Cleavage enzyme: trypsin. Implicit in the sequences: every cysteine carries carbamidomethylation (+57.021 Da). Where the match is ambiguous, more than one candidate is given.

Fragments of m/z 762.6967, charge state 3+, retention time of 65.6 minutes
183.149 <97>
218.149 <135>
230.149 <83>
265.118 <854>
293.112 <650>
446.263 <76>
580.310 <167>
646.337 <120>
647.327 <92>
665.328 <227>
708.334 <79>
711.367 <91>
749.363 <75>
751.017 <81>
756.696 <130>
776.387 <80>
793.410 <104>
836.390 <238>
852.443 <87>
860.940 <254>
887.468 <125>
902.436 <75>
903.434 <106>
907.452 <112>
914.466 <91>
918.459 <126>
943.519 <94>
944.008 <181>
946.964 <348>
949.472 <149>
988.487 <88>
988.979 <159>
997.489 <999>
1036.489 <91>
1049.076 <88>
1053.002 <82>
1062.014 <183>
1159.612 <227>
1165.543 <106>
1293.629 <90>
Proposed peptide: YETGDGIEKKEENFAEEVAK
Posterior probability: 0.50
Competing matches: YETGDGLEKKEENFAEEVAK [0.50]
Peak identities (first sequence):
997.49: y18(2+)
265.12: a2
293.11: b2
946.96: y17(2+)
860.94: y15(2+)
665.33: y18(3+)
1062.01: y19(2+)
988.98: y18-NH3(2+)
218.15: y2
756.70: parent-H2O(3+)
918.46: y16(2+)
646.34: y6
907.45: y8
1165.54: y10
793.41: y7
647.33: y11(2+)
711.37: y12(2+)
1036.49: y9
1293.63: y11
988.49: y18-H2O(2+)
1053.00: y19-H2O(2+)
776.39: y7-NH3
446.26: y4